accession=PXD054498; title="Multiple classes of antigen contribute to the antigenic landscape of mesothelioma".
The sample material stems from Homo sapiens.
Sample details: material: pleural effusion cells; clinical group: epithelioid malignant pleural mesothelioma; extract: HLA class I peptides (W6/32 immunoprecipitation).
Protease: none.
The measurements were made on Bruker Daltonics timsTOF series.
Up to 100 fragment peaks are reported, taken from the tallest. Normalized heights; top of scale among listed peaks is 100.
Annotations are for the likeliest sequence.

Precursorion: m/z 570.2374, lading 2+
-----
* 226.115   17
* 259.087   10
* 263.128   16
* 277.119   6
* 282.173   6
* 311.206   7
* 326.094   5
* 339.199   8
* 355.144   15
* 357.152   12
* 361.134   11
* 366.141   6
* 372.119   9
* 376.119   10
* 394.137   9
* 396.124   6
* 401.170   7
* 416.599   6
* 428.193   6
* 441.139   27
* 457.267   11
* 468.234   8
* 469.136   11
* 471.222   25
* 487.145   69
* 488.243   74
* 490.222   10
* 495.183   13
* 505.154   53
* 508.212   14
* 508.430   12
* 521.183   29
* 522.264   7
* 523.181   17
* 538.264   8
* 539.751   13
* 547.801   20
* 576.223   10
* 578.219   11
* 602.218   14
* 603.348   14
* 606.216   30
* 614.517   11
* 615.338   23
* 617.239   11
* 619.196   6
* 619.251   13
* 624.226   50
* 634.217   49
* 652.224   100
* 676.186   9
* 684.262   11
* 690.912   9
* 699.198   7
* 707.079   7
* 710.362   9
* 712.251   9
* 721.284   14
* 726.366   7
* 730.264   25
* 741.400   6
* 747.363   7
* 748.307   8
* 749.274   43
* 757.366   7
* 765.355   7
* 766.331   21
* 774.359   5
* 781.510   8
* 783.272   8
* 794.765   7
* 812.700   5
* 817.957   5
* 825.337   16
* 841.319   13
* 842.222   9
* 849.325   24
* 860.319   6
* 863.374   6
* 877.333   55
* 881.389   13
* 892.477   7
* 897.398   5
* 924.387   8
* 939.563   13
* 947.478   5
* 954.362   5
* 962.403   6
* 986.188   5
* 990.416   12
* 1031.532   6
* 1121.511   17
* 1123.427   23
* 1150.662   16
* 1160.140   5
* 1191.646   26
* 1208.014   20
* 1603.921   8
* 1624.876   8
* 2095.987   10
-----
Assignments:
488.243: y4
881.389: y7 +MDF
259.087: b2 +EE
505.154: b4 +MD
652.224: b5 +F
749.274: b6 +P
877.333: b7 +Q
990.416: b8 +L
471.222: y4-NH3
863.374: y7-H2O
372.119: b3-H2O
487.145: b4-H2O
634.217: b5-H2O
860.319: b7-NH3
624.226: a5
721.284: a6
339.199: int. PQL
376.119: int. EMD
394.137: int. MDF
523.181: int. EMDF
First choice: EEMDFPQLM
Reliability: 99%
Could also be: none close
Modified residues: none | Monoisotopic mass: 1138.4675 Da | Precursor error: -6.3 ppm | Explained intensity: 41% | Bonds covered: 6 of 8 | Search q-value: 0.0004 | Protein: Eukaryotic translation initiation factor 3 subunit D (EIF3D, O15371) | Species: Homo sapiens